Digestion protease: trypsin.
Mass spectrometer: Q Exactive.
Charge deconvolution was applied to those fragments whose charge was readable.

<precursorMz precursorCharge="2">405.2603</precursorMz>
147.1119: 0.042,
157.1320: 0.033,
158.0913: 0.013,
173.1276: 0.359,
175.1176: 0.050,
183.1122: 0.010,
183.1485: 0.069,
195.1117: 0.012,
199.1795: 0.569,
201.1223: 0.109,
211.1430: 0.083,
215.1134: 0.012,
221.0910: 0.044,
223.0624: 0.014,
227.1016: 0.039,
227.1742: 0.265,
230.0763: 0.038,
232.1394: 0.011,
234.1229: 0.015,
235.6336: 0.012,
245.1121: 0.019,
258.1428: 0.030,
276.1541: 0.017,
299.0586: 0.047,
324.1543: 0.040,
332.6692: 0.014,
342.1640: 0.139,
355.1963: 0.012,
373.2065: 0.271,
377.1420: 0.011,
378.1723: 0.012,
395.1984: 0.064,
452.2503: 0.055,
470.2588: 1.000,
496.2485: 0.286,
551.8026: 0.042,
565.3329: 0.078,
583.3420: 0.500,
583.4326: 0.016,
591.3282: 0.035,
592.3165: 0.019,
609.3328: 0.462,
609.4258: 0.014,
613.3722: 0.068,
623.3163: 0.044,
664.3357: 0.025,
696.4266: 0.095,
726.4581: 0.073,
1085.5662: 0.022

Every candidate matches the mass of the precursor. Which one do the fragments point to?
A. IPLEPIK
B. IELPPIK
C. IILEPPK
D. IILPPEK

D fits best. Matched b and y ions: 3 for A, 2 for B, 6 for C and 8 for D.

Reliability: very strong
Fragment matches:
147.1119: y1
183.1485: int LP-CO
195.1117: int PP
199.1795: a2
211.1430: int LP
227.1016: int PE
227.1742: b2
235.6336: y4^2
258.1428: y2-H2O
276.1541: y2
324.1543: int PPE
355.1963: y3-H2O
373.2065: y3
452.2503: y4-H2O
470.2588: y4
565.3329: y5-H2O
583.3420: y5
696.4266: y6